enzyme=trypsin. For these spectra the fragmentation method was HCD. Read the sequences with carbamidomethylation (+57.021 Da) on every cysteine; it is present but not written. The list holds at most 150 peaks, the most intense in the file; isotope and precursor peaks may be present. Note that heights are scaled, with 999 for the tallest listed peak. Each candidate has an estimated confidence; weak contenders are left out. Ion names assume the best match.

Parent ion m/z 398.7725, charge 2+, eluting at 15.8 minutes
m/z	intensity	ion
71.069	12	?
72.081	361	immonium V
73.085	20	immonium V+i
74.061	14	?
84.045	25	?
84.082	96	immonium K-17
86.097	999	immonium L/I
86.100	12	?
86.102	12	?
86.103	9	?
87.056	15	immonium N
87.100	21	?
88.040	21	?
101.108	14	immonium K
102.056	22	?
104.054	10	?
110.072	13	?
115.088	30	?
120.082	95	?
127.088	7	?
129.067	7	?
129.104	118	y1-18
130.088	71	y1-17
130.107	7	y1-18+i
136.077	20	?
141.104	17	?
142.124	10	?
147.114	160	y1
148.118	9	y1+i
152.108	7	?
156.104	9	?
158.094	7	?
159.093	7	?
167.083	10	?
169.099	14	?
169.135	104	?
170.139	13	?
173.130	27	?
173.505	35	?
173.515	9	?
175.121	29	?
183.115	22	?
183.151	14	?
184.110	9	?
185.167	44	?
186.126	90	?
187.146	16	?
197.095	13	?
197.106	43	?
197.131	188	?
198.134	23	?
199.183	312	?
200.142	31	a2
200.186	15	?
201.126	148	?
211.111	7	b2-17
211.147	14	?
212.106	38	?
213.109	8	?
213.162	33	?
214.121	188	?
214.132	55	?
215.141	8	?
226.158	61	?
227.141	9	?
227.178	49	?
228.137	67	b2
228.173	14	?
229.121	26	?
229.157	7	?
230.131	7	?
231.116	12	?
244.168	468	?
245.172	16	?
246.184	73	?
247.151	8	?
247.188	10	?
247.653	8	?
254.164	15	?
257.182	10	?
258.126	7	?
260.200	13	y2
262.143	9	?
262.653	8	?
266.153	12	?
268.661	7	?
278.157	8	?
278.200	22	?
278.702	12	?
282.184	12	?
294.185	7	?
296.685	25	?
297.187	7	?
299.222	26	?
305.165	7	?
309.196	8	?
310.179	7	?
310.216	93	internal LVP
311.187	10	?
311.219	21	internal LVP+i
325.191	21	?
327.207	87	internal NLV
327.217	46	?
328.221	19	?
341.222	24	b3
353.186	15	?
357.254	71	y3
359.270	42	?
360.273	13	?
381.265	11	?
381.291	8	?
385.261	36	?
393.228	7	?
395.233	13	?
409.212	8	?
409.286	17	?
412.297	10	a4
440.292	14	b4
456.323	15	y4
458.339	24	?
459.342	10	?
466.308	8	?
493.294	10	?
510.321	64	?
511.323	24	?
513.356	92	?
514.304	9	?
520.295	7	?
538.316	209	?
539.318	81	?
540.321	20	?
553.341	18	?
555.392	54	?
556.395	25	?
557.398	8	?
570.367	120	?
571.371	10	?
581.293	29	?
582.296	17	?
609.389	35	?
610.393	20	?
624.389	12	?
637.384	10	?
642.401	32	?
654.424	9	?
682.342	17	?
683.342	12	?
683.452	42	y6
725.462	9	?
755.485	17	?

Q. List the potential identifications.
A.
* LNLVPIK - 0.99

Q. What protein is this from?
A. Protein RIF2 (RIF2, Q06208), residues 42 to 48.